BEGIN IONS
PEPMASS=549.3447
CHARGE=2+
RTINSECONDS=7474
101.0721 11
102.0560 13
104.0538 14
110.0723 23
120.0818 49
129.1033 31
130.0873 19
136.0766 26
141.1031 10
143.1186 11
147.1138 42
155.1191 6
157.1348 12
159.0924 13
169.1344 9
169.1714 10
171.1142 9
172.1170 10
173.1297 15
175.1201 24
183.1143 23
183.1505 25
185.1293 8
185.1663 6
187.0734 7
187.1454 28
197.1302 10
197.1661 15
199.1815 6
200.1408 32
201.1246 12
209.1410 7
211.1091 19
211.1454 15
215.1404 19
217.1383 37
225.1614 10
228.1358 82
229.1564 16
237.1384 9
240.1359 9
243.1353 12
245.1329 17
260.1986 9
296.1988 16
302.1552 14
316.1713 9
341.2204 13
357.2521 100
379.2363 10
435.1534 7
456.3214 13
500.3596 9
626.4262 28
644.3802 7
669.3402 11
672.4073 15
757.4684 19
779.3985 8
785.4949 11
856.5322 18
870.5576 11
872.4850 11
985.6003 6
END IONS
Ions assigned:
m/z 104.0538: imm M
m/z 129.1033: y1-H2O
m/z 130.0873: y1-NH3
m/z 147.1138: y1
m/z 200.1408: a2
m/z 211.1091: b2-NH3
m/z 228.1358: b2
m/z 260.1986: y2
m/z 302.1552: int(LMG)
m/z 341.2204: b3
m/z 357.2521: y3
m/z 379.2363: y7(2+)
m/z 456.3214: y4
m/z 626.4262: y6
m/z 757.4684: y7
m/z 870.5576: y8
Peptide call: INLMGIVPIK
ID confidence: near certain, 99%
Chemical formula: C51H92N12O12S; Theoretical neutral mass: 1096.6678 Da; Precursor mass error: +6.4 ppm; Share of listed intensity explained: 41%; Backbone bonds with an ion: 7 of 9; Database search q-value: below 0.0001; Neutral mass: 1096.675 Da

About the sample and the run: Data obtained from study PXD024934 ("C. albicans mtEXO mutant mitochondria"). Source species: Candida albicans. Sample conditions: material: isolated mitochondria; extract: FASP trypsin digest. Enzymatic digestion was performed using trypsin. How were the spectra acquired? On LTQ Orbitrap Elite, using HCD.